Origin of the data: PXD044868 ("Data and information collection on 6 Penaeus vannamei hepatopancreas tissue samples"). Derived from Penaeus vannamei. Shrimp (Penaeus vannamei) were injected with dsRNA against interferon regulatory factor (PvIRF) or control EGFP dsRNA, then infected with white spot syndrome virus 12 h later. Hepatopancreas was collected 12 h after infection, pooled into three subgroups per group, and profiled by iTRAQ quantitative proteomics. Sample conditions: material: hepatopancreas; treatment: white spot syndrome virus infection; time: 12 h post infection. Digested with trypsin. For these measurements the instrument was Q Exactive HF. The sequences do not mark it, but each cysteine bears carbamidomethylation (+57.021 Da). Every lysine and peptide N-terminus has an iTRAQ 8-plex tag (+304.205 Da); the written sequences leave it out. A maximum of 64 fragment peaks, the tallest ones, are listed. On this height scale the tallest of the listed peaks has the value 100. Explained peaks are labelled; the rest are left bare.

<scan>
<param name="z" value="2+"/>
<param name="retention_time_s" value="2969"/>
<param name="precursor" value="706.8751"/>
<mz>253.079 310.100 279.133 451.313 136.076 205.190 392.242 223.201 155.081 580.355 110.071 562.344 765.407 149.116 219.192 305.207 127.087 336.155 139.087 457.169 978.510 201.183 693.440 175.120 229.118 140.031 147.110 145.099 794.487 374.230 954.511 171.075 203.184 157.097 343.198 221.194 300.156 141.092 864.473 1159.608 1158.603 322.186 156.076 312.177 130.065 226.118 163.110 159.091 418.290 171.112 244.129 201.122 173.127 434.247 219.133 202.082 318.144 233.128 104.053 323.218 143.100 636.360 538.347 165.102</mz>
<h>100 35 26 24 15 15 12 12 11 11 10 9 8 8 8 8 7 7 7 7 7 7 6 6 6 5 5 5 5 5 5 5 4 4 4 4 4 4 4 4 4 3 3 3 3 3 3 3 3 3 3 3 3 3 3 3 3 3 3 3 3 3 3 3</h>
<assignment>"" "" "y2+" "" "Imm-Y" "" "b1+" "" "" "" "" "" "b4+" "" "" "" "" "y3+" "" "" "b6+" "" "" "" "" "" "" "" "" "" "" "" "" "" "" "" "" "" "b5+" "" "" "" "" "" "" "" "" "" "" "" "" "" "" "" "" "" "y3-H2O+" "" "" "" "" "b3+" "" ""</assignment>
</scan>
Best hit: SPFEVNVGPY
ID confidence: 99%
Elemental formula: C59[13C]7H97N14[15N]O19 | Explained intensity: 17% | Cleavages seen: 7 of 9 | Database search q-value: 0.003 | Source protein: Putative filamin-A isoform X3 (C7M84_021887, A0A423U897) | Protein positions: 418-427 | Measured neutral mass: 1411.736 Da | Peptide ends: one end was not made by the enzyme | Residues the ladder does not order: P2-F3, P9-Y10